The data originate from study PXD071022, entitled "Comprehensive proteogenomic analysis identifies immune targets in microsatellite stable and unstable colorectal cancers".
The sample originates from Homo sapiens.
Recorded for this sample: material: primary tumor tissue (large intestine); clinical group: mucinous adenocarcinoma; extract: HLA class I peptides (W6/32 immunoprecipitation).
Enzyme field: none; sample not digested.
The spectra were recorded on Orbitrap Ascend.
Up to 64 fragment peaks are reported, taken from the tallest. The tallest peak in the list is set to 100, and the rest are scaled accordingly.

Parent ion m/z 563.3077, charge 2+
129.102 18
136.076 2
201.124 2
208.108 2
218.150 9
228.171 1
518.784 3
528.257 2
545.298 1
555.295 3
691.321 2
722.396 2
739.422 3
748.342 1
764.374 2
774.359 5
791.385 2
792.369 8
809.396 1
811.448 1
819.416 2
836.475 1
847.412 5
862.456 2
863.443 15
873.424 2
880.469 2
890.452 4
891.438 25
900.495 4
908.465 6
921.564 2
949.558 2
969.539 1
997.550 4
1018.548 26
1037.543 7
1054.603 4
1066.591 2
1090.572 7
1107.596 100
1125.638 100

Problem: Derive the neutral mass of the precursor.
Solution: First m/z − 1.00728, then × 2: 1124.601 Da.

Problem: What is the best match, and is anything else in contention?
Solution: QPYRYTVKA
Match probability: 0.99

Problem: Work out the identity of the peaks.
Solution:
b8-H2O	1018.548
b7-NH3	891.438
y2	218.150
b6-NH3	792.369
b7	908.465
b7-H2O	890.452
y8	997.550
y7	900.495
b8++	518.784
a7	880.469
b6-H2O	791.385
y2-NH3	201.124
b4-NH3	528.257
Y immonium	136.076
b2-H2O	208.108
b5-NH3	691.321
b6	809.396
Likely interfering peptide: RPRVTEPISA, charge 2, m/z 563.32; its peaks: b6 739.422, b7 836.475, b8 949.558, y9 969.539